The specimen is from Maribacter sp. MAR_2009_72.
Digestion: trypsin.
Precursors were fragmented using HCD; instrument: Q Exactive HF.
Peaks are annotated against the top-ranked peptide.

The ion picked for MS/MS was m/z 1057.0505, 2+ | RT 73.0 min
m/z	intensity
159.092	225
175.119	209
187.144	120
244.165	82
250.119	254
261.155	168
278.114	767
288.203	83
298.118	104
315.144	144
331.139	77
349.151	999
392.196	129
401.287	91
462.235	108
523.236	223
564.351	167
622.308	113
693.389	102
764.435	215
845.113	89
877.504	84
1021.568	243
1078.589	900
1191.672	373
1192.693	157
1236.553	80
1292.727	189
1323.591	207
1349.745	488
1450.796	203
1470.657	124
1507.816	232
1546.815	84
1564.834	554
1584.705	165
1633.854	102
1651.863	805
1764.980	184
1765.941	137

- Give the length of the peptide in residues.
  Residue count: 21.

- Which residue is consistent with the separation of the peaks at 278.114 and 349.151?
  Measured gap 71.037 versus residue mass 71.037: a match to alanine (A).

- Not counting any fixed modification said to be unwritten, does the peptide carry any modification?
  No, nothing to report.

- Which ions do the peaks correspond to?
    175.119 y1+
  288.203 y2+
  401.287 y3+
  564.351 y4+
  693.389 y5+
  764.435 y6+
  1021.568 y9+
  1078.589 y10+
  1191.672 y11+
  1292.727 y12+
  1349.745 y13+
  1450.796 y14+
  1507.816 y15+
  1564.834 y16+
  1651.863 y17+
  278.114 b2+
  349.151 b3+
  462.235 b4+
  1546.815 y16-H2O+
  1633.854 y17-H2O+
  331.139 b3-H2O+
  250.119 a2+

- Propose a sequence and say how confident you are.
  NYALSGGTGTLGGSIAEYLIR - 99%

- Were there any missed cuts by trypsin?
  Count: 0.

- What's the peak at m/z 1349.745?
  What appears at m/z 1349.745 is y13+, namely the last 13 residues (GTLGGSIAEYLIR), charge 1+.